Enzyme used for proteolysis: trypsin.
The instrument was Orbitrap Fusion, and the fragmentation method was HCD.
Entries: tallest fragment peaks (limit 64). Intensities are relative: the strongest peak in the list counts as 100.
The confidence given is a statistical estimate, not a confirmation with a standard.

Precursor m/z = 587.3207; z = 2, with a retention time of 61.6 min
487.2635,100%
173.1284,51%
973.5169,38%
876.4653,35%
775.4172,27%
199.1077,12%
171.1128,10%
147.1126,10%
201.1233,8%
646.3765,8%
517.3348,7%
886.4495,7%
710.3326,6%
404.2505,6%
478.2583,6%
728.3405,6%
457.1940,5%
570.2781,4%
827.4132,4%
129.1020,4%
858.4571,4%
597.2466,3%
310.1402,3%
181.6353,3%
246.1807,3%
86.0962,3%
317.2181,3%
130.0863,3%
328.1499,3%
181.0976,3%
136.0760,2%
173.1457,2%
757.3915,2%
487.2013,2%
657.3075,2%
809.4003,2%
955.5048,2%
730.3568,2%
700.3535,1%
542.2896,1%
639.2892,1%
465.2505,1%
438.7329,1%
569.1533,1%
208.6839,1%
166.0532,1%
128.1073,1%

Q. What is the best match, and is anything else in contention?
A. SLPTEELSAVK
Estimated confidence: 0.99

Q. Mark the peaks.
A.
86.0962 → imm(L/I)
129.1020 → y1-H2O
130.0863 → y1-NH3
147.1126 → y1
171.1128 → AV internal
173.1284 → a2
181.0976 → PT-H2O internal
199.1077 → PT internal
201.1233 → b2
246.1807 → y2
310.1402 → PTE-H2O internal
317.2181 → y3
328.1499 → PTE internal
404.2505 → y4
438.7329 → y8²⁺
457.1940 → PTEE internal
478.2583 → y9-H2O²⁺
487.2635 → y9²⁺
517.3348 → y5
570.2781 → PTEEL internal
646.3765 → y6
657.3075 → b6
775.4172 → y7
858.4571 → y8-H2O
876.4653 → y8
955.5048 → y9-H2O
973.5169 → y9

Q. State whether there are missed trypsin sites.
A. No, none.

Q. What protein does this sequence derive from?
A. Dynein beta chain, ciliary protein (At3g21400, Q9LIF6), residues 29 to 39; it is shared, with other genes numbering 1.